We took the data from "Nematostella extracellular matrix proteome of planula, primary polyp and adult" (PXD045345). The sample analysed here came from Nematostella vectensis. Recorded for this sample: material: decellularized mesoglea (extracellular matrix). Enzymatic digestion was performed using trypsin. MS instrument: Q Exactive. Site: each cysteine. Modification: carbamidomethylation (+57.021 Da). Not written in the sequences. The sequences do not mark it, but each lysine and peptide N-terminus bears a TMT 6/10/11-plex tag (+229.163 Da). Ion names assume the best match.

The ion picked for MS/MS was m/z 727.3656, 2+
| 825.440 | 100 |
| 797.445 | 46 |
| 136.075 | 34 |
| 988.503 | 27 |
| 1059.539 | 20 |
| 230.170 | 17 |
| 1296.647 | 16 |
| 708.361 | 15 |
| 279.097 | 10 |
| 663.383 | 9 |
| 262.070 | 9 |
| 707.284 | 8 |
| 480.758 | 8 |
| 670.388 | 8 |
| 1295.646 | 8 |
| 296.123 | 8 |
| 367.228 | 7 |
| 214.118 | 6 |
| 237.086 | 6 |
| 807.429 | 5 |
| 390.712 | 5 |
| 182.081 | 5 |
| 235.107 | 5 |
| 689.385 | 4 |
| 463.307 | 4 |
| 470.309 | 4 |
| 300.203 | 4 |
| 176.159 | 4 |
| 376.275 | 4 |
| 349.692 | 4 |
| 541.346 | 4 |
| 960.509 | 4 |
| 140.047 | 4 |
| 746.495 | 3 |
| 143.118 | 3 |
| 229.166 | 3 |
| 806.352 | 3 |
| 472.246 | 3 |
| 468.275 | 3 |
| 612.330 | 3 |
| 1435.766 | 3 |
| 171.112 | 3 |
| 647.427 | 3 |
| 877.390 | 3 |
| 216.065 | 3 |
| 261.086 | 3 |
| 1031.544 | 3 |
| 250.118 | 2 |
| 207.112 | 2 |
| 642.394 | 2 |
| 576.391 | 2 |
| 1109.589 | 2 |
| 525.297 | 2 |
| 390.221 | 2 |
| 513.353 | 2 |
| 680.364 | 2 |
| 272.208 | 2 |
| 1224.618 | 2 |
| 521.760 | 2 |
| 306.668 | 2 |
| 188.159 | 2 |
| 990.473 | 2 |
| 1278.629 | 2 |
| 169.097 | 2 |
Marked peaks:
182.08,y1 +Y
296.12,y2 +N
367.23,b1 +H
468.28,b2 +T
525.30,b3 +G
612.33,b4 +S
825.44,b6 +NV
988.50,b7 +Y
1059.54,b8 +A
279.10,y2-NH3
708.36,b5-H2O
807.43,b6-H2O
521.76,b8-NH3 2+
797.45,a6
960.51,a7
1031.54,a8
143.12,int(AV-CO)
171.11,int(AV)
207.11,int(YA-CO)
214.12,int(NV)
235.11,int(YA)
136.08,Y immonium
230.17,cleaved tag
Candidate peptides:
- HTGSNVYAVNY	99%
Mods: only the fixed ones
Chemical formula: C62[13C]4H97N16[15N]O20
Calculated mass: 1452.7200 Da
Precursor error: -2.3 ppm
Intensity explained: 66%
Cleavages seen: 9 of 10
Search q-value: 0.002
Species: Nematostella vectensis
Residues whose order the peaks leave open: N5-V6